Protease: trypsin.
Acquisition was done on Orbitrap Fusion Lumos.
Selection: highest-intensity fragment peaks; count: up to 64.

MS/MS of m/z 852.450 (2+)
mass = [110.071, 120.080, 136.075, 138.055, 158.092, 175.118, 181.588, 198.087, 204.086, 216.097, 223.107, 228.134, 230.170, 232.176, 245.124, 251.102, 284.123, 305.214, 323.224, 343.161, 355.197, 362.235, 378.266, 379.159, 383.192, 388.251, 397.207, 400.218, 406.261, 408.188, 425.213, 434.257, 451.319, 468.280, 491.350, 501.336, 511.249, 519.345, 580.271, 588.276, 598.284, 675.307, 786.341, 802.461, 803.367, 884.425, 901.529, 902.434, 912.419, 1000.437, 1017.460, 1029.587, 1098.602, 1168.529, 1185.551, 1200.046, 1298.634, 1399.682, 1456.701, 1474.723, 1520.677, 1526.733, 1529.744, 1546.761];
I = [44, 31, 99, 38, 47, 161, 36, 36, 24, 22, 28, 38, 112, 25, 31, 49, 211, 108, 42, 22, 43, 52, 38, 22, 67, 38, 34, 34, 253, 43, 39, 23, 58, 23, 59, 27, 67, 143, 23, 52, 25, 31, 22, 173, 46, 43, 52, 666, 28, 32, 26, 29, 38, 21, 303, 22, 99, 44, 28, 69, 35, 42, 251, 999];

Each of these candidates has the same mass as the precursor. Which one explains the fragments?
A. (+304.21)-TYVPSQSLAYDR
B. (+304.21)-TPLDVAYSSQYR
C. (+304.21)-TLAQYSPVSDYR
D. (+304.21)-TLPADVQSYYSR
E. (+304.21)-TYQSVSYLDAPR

Candidate D.

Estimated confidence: almost certain, 99%
Identified fragments: y1 (175.118); y3 (425.213); y4 (588.276); y5 (675.307); y6 (803.367); y7 (902.434); y8 (1017.460); y10 (1185.551); y11 (1298.634); b1 (406.261); b2 (519.345); b5 (802.461); b6 (901.529); b7 (1029.587); y1-NH3 (158.092); y2-NH3 (245.124); y3-NH3 (408.188); y6-NH3 (786.341); y7-H2O (884.425); y8-NH3 (1000.437); y10-NH3 (1168.529); b2-H2O (501.336); b8-H2O (1098.602); a1 (378.266); a2 (491.350); internal-QS-H2O (198.087); internal-QS (216.097); internal-SY-CO (223.107); internal-VQ (228.134); internal-SY (251.102); internal-PAD (284.123); internal-DVQ (343.161); internal-QSY (379.159); internal-PADV (383.192); internal-LPAD (397.207); internal-PADVQ (511.249); internal-PADVQS (598.284); immonium Y (136.075); intact tag (305.214)